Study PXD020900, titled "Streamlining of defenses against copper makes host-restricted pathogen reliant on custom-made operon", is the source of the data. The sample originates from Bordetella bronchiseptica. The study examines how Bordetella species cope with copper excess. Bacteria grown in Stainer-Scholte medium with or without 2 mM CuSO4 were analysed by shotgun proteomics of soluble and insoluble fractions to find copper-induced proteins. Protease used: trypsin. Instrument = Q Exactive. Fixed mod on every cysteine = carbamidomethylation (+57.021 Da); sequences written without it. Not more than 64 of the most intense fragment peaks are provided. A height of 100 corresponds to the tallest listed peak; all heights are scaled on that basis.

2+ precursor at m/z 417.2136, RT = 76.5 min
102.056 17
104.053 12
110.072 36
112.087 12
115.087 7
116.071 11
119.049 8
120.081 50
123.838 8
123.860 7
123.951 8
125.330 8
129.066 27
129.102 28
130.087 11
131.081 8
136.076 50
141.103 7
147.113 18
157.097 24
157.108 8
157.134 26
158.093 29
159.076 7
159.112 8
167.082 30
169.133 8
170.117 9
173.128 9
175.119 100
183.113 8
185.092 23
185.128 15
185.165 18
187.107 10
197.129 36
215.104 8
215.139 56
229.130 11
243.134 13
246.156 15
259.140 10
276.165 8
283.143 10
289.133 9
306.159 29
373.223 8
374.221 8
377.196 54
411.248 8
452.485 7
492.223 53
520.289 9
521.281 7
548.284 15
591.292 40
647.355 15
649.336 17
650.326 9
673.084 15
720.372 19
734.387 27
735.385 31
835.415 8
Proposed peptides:
#1 EIVDMAR, very strong, 98%
Mods: none | Formula: C34H60N10O12S | Theoretical neutral mass: 832.4113 Da | Precursor mass error: +1.6 ppm | Explained intensity: 34% | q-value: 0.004 | Species: Bordetella bronchiseptica
Peaks accounted for: y1 +R (175.119) | y2 +A (246.156) | y3 +M (377.196) | y4 +D (492.223) | y5 +V (591.292) | b2 +EI (243.134) | y1-H2O (157.108) | y1-NH3 (158.093) | y2-NH3 (229.130) | a1 (102.056) | a2 (215.139) | immonium M (104.053) | immonium R-NH3 (112.087)